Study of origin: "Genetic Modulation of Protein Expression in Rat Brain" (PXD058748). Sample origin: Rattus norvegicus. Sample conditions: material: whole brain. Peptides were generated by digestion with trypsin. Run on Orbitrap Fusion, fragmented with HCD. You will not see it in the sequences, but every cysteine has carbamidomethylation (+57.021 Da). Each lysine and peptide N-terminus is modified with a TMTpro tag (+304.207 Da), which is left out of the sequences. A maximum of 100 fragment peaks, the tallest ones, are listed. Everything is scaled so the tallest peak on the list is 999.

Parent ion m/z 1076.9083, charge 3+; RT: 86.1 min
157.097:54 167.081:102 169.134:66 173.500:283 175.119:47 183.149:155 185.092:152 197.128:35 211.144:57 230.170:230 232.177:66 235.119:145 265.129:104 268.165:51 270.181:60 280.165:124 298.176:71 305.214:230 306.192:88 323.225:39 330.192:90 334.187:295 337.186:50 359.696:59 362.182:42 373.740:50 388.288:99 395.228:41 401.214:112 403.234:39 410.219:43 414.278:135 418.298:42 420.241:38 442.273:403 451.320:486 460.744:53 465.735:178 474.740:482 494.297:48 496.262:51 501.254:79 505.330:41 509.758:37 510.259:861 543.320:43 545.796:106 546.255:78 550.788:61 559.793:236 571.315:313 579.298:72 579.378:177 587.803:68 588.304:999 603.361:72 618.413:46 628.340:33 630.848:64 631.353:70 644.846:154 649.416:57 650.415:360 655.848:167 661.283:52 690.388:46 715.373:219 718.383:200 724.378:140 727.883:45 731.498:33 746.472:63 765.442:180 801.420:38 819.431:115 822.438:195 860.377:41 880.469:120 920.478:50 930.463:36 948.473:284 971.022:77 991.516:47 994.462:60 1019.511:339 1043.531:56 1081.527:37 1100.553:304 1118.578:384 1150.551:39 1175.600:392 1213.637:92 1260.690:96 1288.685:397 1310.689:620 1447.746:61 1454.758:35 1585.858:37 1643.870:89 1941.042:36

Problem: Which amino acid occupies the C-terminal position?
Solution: The residue is lysine (K).

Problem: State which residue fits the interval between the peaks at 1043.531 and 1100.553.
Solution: Gap: 57.022 | Match: glycine (G) | Residue mass: 57.021

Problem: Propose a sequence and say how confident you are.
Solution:
1) HEFTEAVGLPSIPVHPIGYDDAQK	very high, 99%

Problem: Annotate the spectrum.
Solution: internal VG = 157.097; internal PS-H2O = 167.081; internal PV-CO = 169.134; internal LP-CO = 183.149; internal PS = 185.092; internal PV = 197.128; internal LP = 211.144; internal HP = 235.119; internal GLP = 268.165; internal VGL = 270.181; internal LPS-H2O = 280.165; internal LPS = 298.176; tag ion = 305.214; internal PVH = 334.187; b3++ = 359.696; internal PSIP = 395.228; b4-H2O++ = 401.214; b4++ = 410.219; a1+ = 414.278; b1+ = 442.273; y1+ = 451.320; b5-H2O++ = 465.735; b5++ = 474.740; internal PSIPV = 494.297; b6-H2O++ = 501.254; b6++ = 510.259; a2+ = 543.320; internal PIGYD = 546.255; b7++ = 559.793; b2+ = 571.315; b8-H2O++ = 579.298; y2+ = 579.378; b8++ = 588.304; internal PSIPVH = 631.353; b9++ = 644.846; y3+ = 650.415; y9++ = 655.848; internal PIGYDD = 661.283; a3+ = 690.388; y10-H2O++ = 715.373; b3+ = 718.383; y10++ = 724.378; b11-H2O++ = 727.883; y4+ = 765.442; b4-H2O+ = 801.420; b4+ = 819.431; y12++ = 822.438; y5+ = 880.469; a5+ = 920.478; b5-H2O+ = 930.463; b5+ = 948.473; y15++ = 971.022; a6+ = 991.516; b6+ = 1019.511; y6+ = 1043.531; y7+ = 1100.553; b7+ = 1118.578; b8+ = 1175.600; y8+ = 1213.637; a9+ = 1260.690; b9+ = 1288.685; y9+ = 1310.689; y10+ = 1447.746; b11-H2O+ = 1454.758; b12+ = 1585.858; y12+ = 1643.870; y15+ = 1941.042

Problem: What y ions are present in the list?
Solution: y1, y2, y3, y4, y5, y6, y7, y8, y9, y10, y12 and y15.

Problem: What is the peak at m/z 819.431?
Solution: The peak at m/z 819.431 comes from b4+, that is, the first 4 residues (HEFT), charge 1+.

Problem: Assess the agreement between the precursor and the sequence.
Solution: m/z (calc) = 1076.9110; error = -2.5 ppm.

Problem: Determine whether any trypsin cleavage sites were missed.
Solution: There are none.